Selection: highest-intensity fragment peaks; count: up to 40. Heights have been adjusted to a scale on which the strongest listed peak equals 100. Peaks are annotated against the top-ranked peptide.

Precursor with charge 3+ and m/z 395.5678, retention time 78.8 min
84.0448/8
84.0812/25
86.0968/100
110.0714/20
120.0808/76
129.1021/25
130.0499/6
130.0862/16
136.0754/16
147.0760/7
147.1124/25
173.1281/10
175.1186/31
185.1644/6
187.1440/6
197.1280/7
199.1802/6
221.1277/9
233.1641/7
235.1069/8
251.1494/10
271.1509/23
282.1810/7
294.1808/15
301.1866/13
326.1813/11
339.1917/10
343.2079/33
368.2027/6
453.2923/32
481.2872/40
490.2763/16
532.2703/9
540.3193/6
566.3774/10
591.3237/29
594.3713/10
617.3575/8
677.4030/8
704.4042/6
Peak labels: 175.12 y1 +R | 343.21 y3 +PA | 490.28 y4 +F | 591.32 y5 +T | 704.40 y6 +L | 271.15 b3 +RGG | 368.20 b4 +P | 481.29 b5 +I | 594.37 b6 +L | 326.18 y3-NH3 | 677.40 b7-H2O | 453.29 a5 | 566.38 a6 | 86.10 immonium L/I | 120.08 immonium F
Leading candidate: RGGPILTFPAR
Posterior probability: 99%
Modifications: none | Bond coverage: 7 of 10 | Precursor neutral mass: 1183.682 Da

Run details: The material is from Mus musculus. The sample: genotype: wild type. Proteolysis: trypsin. Acquisition: HCD on Q Exactive Plus.